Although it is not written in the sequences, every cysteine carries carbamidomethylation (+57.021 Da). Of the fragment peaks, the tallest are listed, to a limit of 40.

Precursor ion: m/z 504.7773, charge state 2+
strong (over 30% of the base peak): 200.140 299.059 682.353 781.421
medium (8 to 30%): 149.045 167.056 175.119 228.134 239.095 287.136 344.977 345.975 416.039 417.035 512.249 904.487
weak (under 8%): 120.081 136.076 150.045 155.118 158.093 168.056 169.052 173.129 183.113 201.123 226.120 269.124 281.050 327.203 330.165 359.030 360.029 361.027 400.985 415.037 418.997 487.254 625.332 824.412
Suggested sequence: NIVGLYSSR, probability 0.99
Modified residues: none
Molecular formula: C44H73N13O14
Monoisotopic mass: 1007.5400 Da
Precursor error: +0.1 ppm
From protein: Aminopeptidase (LOC113497103, A0A7E5VVD6)
Measured neutral mass: 1007.540 Da
Residues whose order the peaks leave open: N1-I2, Y6-S8
Explained peaks: 781.421 y_7 | 200.140 a_2 | 682.353 y_6 | 175.119 y_1 | 228.134 b_2 | 512.249 y_4 | 136.076 immonium Y | 625.332 y_5 | 327.203 b_3 | 158.093 y_1-NH3

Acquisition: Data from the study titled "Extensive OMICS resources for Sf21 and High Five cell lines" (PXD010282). Species listed for the study: Spodoptera frugiperda and Trichoplusia ni. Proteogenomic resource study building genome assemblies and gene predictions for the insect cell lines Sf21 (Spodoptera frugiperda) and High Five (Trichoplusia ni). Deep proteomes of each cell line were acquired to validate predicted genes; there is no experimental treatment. Conditions of this sample: strain: High Five; material: cells; extract: tryptic peptides, high pH reversed-phase prefractionated; method: MaxQuant Andromeda peak list, HCD FTMS. The peptides come from proteins digested with trypsin. Fragment m/z values are singly charged equivalents where a charge could be assigned, and as recorded otherwise.